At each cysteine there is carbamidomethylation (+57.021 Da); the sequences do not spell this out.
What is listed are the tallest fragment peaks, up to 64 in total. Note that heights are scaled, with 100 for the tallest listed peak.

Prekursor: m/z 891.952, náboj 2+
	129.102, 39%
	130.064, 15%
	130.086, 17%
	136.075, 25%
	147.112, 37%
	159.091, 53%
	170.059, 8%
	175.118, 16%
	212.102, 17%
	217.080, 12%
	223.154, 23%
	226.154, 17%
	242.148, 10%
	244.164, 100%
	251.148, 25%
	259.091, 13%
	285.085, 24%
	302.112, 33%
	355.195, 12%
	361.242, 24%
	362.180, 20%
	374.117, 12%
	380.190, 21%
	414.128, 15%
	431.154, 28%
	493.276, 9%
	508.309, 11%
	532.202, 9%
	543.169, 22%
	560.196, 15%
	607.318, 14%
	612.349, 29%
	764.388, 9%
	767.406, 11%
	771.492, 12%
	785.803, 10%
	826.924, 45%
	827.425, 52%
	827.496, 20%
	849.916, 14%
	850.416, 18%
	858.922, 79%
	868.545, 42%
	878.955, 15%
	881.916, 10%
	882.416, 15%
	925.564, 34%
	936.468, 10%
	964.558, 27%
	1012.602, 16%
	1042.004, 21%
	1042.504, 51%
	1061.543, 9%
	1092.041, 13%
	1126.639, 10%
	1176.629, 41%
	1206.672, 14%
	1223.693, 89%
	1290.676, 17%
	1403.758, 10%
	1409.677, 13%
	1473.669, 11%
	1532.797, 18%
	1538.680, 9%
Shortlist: {"WDEEPNSGPPTLVTLK": "confident, 99%"}
Modified residues: none
Calculated mass: 1781.8836 Da
Matched intensity: 35%
Bonds covered: 10 of 15
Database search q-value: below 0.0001
From protein: 1-phosphatidylinositol 4,5-bisphosphate phosphodiesterase (PLCB3, A0A671Z142)
Organism: Sparus aurata
Neutral mass: 1781.889 Da
Explained peaks: y_12 = 1223.69, imm W = 159.09, y_8 = 868.55, y_1-H2O = 129.10, y_1 = 147.11, y_9 = 925.56, b_2 = 302.11, y_12++ = 612.35, b_3 = 431.15, y_3 = 361.24, y_1-NH3 = 130.09, y_10 = 1012.60, b_4 = 560.20, y_12-NH3 = 1206.67, y_7 = 771.49, internal DEE = 374.12, internal PPTLV = 508.31, y_11 = 1126.64, a_4 = 532.20
Likely also present: HLEINPDHPIVETLR, 2+, precursor 891.98. Ions: y_1 = 175.12, b_2 = 251.15, b_3 = 380.19, b_4 = 493.28, b_5 = 607.32, y_7 = 827.50, y_10 = 1176.63, y_11 = 1290.68, y_12 = 1403.76, y_13 = 1532.80

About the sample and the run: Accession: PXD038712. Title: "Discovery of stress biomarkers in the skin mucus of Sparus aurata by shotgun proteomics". The analysed material came from Sparus aurata. Sample conditions: material: skin mucus; treatment: hypoxia. The proteins underwent trypsin digestion. Acquisition instrument: Q Exactive.